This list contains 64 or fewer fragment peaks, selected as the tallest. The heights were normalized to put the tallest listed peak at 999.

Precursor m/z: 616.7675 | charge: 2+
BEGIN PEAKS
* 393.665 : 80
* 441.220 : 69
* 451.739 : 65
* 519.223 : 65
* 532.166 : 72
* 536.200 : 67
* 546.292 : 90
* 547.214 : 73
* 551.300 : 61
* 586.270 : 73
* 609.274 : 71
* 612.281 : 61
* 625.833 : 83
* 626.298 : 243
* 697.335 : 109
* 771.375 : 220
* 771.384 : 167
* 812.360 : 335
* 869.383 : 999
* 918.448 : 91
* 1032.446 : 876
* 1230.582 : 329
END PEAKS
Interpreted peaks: y3 at 441.220, y5 at 626.298, y6 at 697.335, y7 at 812.360, y8 at 869.383, y9 at 1032.446, b5 at 536.200, y5-NH3 at 609.274
First choice: AEYGN[Deamidated]ANAYMK - very strong, 99%
Chemical formula: C53H77N13O19S
Monoisotopic mass: 1231.5179 Da
Mass error: +2.0 ppm
Share of listed intensity explained: 64%
Measured neutral mass: 1231.520 Da
Residues the ladder does not order: A1-E2, N7-A8, Y9-K11

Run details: Protease used: trypsin. The peptides were measured on timsTOF HT.